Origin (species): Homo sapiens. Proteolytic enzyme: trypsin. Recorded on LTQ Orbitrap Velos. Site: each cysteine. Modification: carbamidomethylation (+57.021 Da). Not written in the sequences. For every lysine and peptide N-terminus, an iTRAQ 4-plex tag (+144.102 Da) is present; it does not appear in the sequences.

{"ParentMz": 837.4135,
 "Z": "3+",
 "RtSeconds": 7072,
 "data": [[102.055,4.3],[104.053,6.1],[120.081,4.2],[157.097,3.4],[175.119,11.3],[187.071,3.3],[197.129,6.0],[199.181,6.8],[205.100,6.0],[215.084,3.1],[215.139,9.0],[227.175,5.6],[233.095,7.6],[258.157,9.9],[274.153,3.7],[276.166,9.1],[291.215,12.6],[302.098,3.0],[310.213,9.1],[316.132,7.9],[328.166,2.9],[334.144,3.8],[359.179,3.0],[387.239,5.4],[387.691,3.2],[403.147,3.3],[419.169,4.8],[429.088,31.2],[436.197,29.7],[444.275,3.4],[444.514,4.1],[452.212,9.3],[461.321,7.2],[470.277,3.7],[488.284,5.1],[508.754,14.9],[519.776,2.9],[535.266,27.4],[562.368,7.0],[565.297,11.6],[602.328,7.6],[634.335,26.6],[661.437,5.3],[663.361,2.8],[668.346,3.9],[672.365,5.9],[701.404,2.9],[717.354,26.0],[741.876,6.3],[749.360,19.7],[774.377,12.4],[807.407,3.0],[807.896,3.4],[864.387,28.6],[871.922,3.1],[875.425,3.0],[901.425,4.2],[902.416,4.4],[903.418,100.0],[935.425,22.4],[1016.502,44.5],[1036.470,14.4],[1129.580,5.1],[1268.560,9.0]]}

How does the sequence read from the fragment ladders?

Neutral precursor mass: 2509.219 Da, from m/z 837.4135 at charge 3+.

y series from the C-terminal end, starting value H2O + H+ (19.018):
y1 175.119: +156.101 = R
y2 276.166: +101.047 = T
y3 436.197: +160.031 = C(+57.02)
y4 535.266: +99.069 = V
y5 634.335: +99.069 = V
y6 749.360: +115.025 = D
y7 864.387: +115.027 = D
y8 935.425: +71.038 = A
y9 1036.470: +101.045 = T
y11 1268.560: +232.090 = a gap that fits M + T (order open)
From the end of the y ladder to the whole peptide (MH+): 1241.67 = a gap that this step does not resolve

b ladder as read from the N-terminus, with a proton (1.007) as the base:
b1 274.153: +273.146 = E with the terminal +144.10
b2 387.239: +113.086 = L/I
b3 488.284: +101.045 = T
b4 602.328: +114.044 = N
b5 717.354: +115.026 = D
b6 774.377: +57.023 = G
b7 903.418: +129.041 = E
b8 1016.502: +113.084 = L/I
b9 1129.580: +113.078 = L/I

Joining the ladders at b 1129.580 and y 1268.560: 113.09 = L/I

What the steps support is ELTNDGELLL<232.090>TADDVVCTR; they leave the rest open. L is written for L/I.

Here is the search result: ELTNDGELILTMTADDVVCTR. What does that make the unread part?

TM weighs 232.088, for the gap of 232.090.
Whole peptide: calculated 2509.216 Da, measured 2509.219.

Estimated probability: 99%
Matched peaks:
mz,ion
102.055,imm(E)
104.053,imm(M)
175.119,y(1)
187.071,internal GE
197.129,internal LT-H2O
199.181,internal LI-CO
205.100,internal TM-CO
215.084,internal TM-H2O
215.139,internal LT
227.175,internal LI
233.095,internal TM
258.157,y(2)-H2O
274.153,b(1)
276.166,y(2)
302.098,internal DGE
316.132,internal TMT-H2O
334.144,internal TMT
387.239,b(2)
403.147,internal TADD
419.169,y(3)-NH3
436.197,y(3)
470.277,b(3)-H2O
488.284,b(3)
535.266,y(4)
602.328,b(4)
634.335,y(5)
717.354,b(5)
749.360,y(6)
774.377,b(6)
864.387,y(7)
875.425,a(7)
903.418,b(7)
935.425,y(8)
1016.502,b(8)
1036.470,y(9)
1129.580,b(9)
1268.560,y(11)